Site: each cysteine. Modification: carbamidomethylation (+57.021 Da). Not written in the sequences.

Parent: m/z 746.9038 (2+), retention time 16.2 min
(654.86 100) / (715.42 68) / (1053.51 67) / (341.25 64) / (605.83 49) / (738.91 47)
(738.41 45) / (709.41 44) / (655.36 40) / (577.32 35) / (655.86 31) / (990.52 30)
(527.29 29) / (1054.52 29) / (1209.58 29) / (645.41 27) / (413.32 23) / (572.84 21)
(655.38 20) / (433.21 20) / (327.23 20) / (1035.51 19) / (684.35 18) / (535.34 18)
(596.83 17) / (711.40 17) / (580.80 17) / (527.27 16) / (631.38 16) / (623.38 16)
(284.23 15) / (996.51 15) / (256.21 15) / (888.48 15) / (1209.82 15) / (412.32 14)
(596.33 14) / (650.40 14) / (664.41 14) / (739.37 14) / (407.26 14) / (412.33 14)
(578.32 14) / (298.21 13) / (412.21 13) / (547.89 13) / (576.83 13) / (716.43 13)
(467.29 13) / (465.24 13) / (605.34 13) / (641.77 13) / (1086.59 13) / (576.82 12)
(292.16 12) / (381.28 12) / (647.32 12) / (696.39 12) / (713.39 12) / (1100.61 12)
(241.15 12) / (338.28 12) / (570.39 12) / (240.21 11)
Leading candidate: ALVGVGSEASSKKLM(ox)
Chance of being right: 99%
Error: -2.4 ppm
Explained intensity: 38%
Cleavages seen: 10 of 14
From protein: Cleavage and polyadenylation specificity factor subunit 6 (CPSF6, Q16630)
Residues: 127-141
Observed mass: 1491.793 Da
Cleavage: one end was not made by the enzyme
Residues whose order the peaks leave open: S7-E8, K13-M15
Assigned peaks:
(654.86 100) y_13^2 / (715.42 68) unknown / (1053.51 67) y_10 / (341.25 64) b_4 / (605.83 49) unknown / (738.91 47) unknown
(738.41 45) unknown / (709.41 44) y_6 / (655.36 40) unknown / (577.32 35) unknown / (655.86 31) unknown / (990.52 30) unknown
(527.29 29) y_10^2 / (1054.52 29) y_10 isotope / (1209.58 29) y_12 / (645.41 27) unknown / (413.32 23) unknown / (572.84 21) unknown
(655.38 20) unknown / (433.21 20) unknown / (327.23 20) unknown / (1035.51 19) y_10-18 / (684.35 18) unknown / (535.34 18) y_4
(596.83 17) unknown / (711.40 17) y_14^2 / (580.80 17) unknown / (527.27 16) unknown / (631.38 16) unknown / (623.38 16) unknown
(284.23 15) b_3 / (996.51 15) y_9 / (256.21 15) a_3 / (888.48 15) unknown / (1209.82 15) unknown / (412.32 14) a_5
(596.33 14) unknown / (650.40 14) unknown / (664.41 14) unknown / (739.37 14) unknown / (407.26 14) y_3 / (412.33 14) unknown
(578.32 14) unknown / (298.21 13) unknown / (412.21 13) unknown / (547.89 13) unknown / (576.83 13) y_11^2 / (716.43 13) unknown
(467.29 13) unknown / (465.24 13) unknown / (605.34 13) y_5-17 or y_12^2 / (641.77 13) unknown / (1086.59 13) b_12 / (576.82 12) unknown
(292.16 12) unknown / (381.28 12) unknown / (647.32 12) unknown / (696.39 12) unknown / (713.39 12) b_8 / (1100.61 12) unknown
(241.15 12) unknown / (338.28 12) unknown / (570.39 12) unknown / (240.21 11) unknown

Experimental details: The sample under study is from Homo sapiens. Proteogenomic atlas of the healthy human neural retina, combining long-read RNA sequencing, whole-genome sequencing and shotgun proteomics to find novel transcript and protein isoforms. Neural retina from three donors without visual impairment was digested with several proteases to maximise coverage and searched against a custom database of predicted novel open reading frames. enzyme=chymotrypsin. Instrument = timsTOF Pro 2. Fragment masses are of low resolution, good to about 0.5 m/z.